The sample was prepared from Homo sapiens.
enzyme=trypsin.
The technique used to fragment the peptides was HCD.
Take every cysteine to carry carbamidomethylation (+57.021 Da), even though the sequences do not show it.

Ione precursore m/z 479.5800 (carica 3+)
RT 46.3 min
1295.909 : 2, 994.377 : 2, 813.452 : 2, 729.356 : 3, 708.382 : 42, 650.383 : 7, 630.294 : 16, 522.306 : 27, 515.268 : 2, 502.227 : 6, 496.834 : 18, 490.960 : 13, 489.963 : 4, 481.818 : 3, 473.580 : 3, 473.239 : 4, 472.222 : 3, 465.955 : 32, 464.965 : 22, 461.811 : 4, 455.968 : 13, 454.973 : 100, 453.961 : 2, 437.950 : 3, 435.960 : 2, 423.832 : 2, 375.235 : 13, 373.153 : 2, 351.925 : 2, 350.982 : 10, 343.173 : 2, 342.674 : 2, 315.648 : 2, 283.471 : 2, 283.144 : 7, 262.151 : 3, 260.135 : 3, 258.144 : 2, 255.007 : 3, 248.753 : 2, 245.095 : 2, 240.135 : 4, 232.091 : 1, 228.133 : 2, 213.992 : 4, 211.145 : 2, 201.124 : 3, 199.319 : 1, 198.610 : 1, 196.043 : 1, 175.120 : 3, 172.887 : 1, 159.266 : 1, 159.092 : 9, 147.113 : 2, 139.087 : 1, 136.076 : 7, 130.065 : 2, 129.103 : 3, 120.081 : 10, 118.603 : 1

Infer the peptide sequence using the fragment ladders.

Given a precursor m/z of 479.5800 and a charge of 3+, the neutral mass equals 1435.718 Da.

y ions, from the C-terminus, starting at water plus a proton (19.018):
y1 175.120: +156.102 = R
y2 262.151: +87.031 = S
y3 375.235: +113.084 = L/I
y4 522.306: +147.071 = F
y5 708.382: +186.076 = W
What remains between the final y ion and the whole peptide (MH+)? 728.34 = an unassigned stretch

b ladder from the N-terminus, baseline proton = 1.007:
b2 258.144: +257.137 = maybe E + K, or R + T; order not shown
b4 502.227: +244.083 = maybe D + E, or M(+15.99) + P; order not shown
b5 630.294: +128.067 = Q
b6 729.356: +99.062 = V

From these steps alone: [gap 257.137][gap 244.083]QVWFLSR. L is written for L/I.

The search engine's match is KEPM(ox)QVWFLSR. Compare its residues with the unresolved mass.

KE weighs 257.138, for the gap of 257.137.
PM(ox) weighs 244.088, for the gap of 244.083.
Its calculated mass is 1435.728 Da, and the precursor gives 1435.718.

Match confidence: 0.90
Fragment assignments: F immonium (120.081); W immonium (159.092); y1 (175.120); b2-H2O (240.135); b2 (258.144); y2 (262.151); b5++ (315.648); PM(ox)Q internal (373.153); y3 (375.235); PM(ox)QV internal (472.222); precursor-H2O+++ (473.580); b4 (502.227); y4 (522.306); b5 (630.294); y5 (708.382); b6 (729.356)